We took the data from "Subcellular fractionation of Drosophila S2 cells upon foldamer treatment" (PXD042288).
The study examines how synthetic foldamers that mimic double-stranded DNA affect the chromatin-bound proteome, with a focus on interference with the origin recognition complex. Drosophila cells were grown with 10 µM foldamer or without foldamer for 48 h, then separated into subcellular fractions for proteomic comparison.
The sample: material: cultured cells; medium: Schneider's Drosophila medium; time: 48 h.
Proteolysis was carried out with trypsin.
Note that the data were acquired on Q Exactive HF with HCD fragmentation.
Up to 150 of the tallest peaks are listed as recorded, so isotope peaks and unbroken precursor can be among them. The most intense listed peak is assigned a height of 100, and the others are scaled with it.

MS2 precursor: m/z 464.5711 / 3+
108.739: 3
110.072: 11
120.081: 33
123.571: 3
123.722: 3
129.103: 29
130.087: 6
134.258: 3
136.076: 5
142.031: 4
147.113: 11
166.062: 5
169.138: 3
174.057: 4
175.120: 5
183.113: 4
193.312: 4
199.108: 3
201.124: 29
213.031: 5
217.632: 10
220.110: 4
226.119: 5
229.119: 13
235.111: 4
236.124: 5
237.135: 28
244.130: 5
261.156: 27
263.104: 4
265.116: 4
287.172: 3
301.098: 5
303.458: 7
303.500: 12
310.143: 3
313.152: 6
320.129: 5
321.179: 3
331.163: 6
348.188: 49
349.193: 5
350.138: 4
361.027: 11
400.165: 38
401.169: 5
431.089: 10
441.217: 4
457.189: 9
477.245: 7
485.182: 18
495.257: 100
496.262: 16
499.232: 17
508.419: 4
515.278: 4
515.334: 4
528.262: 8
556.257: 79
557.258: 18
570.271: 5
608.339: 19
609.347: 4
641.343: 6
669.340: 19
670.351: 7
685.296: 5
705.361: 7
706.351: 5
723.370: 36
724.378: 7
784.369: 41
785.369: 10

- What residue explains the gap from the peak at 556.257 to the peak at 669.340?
  The peaks are 113.083 apart, matching leucine or isoleucine (L/I) with residue mass 113.084.

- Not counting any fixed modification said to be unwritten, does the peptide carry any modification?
  Yes, the following: dioxidation on M3.

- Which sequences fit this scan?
  VHM(diox)VGIDIFSNK (0.90)

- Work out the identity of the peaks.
  110.07 is immonium H | 120.08 is immonium F | 129.10 is y1-H2O | 130.09 is y1-NH3 | 147.11 is y1 | 201.12 is internal ID-CO | 229.12 is internal ID | 235.11 is internal M(diox)V-CO | 237.14 is b2 | 244.13 is y2-NH3 | 261.16 is y2 | 263.10 is internal M(diox)V | 301.10 is internal HM(diox) | 320.13 is internal M(diox)VG | 331.16 is y3-NH3 | 348.19 is y3 | 349.19 is y3 13C | 400.17 is b3 | 401.17 is b3 13C | 457.19 is internal HM(diox)VG | 477.25 is y4-H2O | 495.26 is y4 | 496.26 is y4 13C | 499.23 is b4 | 528.26 is a5 | 556.26 is b5 | 557.26 is b5 13C | 608.34 is y5 | 609.35 is y5 13C | 641.34 is a6 | 669.34 is b6 | 705.36 is y6-H2O | 723.37 is y6 | 724.38 is y6 13C | 784.37 is b7 | 785.37 is b7 13C

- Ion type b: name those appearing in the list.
  b2, b3, b4, b5, b6 and b7.

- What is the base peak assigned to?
  The ion at m/z 495.257 is y4, corresponding to the last 4 residues (FSNK), charge 1+.

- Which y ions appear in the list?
  y1, y2, y3, y4, y5 and y6.

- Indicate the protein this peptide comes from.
  Eukaryotic translation initiation factor 5A (eEF5, Q9GU68), residues 57 to 68.